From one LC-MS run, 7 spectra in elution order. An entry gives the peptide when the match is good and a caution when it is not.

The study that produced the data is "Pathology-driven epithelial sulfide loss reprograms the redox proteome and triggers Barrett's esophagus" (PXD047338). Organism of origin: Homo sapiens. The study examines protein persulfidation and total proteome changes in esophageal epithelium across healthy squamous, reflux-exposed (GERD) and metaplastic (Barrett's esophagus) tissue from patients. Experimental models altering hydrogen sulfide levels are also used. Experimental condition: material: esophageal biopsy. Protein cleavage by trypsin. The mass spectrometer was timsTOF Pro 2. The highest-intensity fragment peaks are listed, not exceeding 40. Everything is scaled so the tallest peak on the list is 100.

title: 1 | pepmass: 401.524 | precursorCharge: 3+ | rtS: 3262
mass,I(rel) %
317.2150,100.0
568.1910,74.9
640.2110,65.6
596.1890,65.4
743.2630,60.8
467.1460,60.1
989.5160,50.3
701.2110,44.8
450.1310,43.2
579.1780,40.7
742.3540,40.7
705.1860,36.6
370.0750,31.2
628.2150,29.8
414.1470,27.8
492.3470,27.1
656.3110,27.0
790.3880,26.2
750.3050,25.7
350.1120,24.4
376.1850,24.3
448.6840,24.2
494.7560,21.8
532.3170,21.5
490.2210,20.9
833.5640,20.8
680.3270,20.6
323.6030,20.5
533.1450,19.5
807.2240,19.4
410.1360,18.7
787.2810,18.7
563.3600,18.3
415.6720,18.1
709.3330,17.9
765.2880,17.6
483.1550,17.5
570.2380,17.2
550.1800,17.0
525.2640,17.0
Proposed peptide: not identified

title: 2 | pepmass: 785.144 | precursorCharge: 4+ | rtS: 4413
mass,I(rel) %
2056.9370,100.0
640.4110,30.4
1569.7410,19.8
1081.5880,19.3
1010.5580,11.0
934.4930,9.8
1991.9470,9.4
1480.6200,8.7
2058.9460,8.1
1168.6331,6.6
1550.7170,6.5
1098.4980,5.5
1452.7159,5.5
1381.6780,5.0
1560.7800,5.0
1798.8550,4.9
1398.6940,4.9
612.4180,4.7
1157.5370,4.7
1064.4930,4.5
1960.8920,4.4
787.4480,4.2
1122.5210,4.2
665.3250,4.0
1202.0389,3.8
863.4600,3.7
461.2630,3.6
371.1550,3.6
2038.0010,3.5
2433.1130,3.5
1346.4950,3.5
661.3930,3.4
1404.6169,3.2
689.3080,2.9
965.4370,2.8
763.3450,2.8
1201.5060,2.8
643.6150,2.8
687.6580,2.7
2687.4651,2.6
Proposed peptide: RVIISAPSADAPM(+31.99)FVM(+15.99)GVNHEKYDNSLK
Match probability: 0.30
Annotation:
371.16 internal-PSAD
461.26 y4
612.42 a6
640.41 b6
665.33 y11-NH3++
1010.56 b10
1064.49 y18++
1081.59 b11
1157.54 y20++
1550.72 y13
2056.94 y17

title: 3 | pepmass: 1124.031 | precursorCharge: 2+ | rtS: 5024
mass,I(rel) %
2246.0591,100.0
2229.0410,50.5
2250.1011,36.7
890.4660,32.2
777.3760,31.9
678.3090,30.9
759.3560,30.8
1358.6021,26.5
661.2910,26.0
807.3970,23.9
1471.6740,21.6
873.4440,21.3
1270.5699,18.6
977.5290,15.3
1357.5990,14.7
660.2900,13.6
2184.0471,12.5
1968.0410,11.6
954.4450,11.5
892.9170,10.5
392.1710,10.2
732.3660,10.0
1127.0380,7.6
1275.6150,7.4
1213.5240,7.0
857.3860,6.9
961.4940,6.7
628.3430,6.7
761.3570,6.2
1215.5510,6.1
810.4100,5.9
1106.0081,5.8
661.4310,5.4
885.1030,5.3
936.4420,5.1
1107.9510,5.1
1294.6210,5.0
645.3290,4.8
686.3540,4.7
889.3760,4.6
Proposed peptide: DLYANTVLSGGTTM(+15.99)YP(+15.99)GIADR
Match probability: 0.25
Annotation:
660.29 b6-H2O
678.31 b6
759.36 b7-H2O
777.38 b7
807.40 y7
873.44 b8-NH3
890.47 b8
892.92 y17++
954.45 y8
1270.57 y12
1275.62 b13-H2O
1357.60 y13

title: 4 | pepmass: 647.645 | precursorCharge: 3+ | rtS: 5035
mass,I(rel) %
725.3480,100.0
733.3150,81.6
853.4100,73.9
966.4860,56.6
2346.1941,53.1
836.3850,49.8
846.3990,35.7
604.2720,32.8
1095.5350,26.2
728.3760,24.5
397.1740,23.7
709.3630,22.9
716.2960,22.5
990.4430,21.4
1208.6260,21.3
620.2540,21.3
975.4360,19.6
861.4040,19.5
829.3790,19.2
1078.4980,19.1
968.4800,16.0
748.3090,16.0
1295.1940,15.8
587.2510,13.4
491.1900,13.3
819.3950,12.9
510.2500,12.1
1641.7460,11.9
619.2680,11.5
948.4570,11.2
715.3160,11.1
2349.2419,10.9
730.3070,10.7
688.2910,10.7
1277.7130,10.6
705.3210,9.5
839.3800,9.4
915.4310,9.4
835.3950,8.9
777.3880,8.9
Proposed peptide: TM(+15.99)QNLEIELQSQLSM(+31.99)K
Match probability: 0.90
Bond coverage: 9 of 15 | From protein: Keratin, type I cytoskeletal 14 (KRT14, P02533)
Annotation:
397.17 y3
491.19 b4
510.25 y4
587.25 b5-NH3
604.27 b5
705.32 a6
715.32 b6-H2O
716.30 b6-NH3
725.35 y6
733.32 b6
829.38 b7-NH3
835.40 y7-H2O
836.39 y7-NH3
846.40 b7
853.41 y7
966.49 y8
975.44 b8
1078.50 y9-NH3
1095.54 y9
1208.63 y10

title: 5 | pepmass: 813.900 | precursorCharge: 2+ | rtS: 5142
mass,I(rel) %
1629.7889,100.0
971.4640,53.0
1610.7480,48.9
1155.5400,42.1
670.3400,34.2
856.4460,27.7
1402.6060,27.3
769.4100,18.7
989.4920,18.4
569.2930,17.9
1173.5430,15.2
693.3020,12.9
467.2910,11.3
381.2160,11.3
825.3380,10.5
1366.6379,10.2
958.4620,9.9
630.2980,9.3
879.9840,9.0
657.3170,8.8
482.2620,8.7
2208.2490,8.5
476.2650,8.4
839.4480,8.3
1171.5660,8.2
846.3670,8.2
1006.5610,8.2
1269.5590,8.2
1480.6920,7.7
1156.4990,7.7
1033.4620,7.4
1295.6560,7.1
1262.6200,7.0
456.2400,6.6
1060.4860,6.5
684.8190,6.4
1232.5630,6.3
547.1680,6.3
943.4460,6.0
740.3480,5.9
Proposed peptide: unknown

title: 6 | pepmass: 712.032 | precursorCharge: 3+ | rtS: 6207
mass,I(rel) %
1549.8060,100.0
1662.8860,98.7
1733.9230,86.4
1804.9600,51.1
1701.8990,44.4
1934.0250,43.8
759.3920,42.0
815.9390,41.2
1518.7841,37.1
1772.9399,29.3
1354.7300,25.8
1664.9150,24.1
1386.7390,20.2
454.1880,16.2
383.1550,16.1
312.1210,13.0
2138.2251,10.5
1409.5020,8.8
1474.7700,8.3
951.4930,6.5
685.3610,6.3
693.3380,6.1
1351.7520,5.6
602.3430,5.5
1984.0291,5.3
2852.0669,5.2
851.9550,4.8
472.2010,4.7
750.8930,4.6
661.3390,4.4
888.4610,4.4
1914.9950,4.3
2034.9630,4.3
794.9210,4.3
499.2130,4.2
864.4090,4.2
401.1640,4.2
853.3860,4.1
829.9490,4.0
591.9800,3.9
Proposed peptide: AEAEALYQTKVQQLQISVD
Match probability: 0.90
Bond coverage: 6 of 18 | From protein: Keratin, type II cytoskeletal 4 (KRT4, P19013)
Annotation:
383.16 b4-H2O
401.16 b4
454.19 b5-H2O
472.20 b5
685.36 y12-NH3++
951.49 b17++
1386.74 y12
1549.81 y13
1662.89 y14
1733.92 y15
1934.03 y17
1984.03 b18-NH3

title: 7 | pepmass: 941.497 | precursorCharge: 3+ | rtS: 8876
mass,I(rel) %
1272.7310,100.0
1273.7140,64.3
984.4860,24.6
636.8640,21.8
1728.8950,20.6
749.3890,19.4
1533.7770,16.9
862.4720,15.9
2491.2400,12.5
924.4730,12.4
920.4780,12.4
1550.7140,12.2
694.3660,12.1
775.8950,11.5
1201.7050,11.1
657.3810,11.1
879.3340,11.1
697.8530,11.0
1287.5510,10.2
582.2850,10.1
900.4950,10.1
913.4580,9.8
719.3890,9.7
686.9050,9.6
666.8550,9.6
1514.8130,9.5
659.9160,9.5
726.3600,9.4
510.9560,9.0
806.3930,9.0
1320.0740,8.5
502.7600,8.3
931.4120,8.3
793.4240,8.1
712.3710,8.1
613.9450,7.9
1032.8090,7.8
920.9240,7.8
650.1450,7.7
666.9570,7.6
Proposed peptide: GTGKW(+15.99)TAISALEYGVPVTLIGEAVFAR
Match probability: 0.30
Annotation:
636.86 y12++
697.85 b13++
726.36 b14++
749.39 y7
775.90 b15++
862.47 y8
924.47 b18++
1272.73 y12
1533.78 b15-NH3
1728.90 b17-H2O